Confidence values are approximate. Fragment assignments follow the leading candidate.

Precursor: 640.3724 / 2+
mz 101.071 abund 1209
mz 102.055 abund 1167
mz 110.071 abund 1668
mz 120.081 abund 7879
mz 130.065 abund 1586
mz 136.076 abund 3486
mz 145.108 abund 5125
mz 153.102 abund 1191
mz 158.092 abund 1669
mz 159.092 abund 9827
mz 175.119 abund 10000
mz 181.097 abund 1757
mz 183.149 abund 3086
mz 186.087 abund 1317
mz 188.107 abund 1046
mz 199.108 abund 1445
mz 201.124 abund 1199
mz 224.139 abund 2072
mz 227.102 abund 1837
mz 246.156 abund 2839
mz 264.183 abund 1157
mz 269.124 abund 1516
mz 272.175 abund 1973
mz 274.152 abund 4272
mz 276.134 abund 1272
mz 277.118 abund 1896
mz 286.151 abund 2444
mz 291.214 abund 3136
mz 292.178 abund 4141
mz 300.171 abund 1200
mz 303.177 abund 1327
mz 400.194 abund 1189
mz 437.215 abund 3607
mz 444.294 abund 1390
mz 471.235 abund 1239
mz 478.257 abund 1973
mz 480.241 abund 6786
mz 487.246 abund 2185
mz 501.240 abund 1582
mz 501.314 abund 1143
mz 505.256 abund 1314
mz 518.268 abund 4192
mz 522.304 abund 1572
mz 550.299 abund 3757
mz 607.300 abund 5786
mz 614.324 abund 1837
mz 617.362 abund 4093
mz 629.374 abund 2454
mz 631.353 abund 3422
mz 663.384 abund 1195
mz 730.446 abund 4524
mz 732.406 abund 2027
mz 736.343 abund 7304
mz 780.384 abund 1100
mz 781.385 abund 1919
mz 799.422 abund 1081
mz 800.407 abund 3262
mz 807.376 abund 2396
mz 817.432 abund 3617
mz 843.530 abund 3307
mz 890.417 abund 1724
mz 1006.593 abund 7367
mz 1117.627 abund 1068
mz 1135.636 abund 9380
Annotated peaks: 102.055: immonium E; 136.076: immonium Y; 145.108: intact tag; 158.092: y1-17; 175.119: y1; 246.156: a1; 274.152: b1; 286.151: y2-18; 437.215: b2; 522.304: a3; 550.299: b3; 617.362: y5; 663.384: b4; 730.446: y6; 732.406: b5-18; 843.530: y7; 1006.593: y8
Putative IDs:
1. (itraq4)-EYLISLLER [confident]
Bonds covered: 5 of 8; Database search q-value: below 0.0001; Protein match: EF-hand calcium-binding domain-containing protein 10 (Efcab10, Q9D581); Residues: 41-49; Organism: Mus musculus; Order not fixed by the main ion series: S5-E8

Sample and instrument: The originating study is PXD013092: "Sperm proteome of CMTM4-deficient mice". Species of origin: Mus musculus. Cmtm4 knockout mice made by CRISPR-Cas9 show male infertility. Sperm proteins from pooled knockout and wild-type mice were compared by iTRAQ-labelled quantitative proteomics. Protein digestion was performed with trypsin. These spectra were measured on Q Exactive.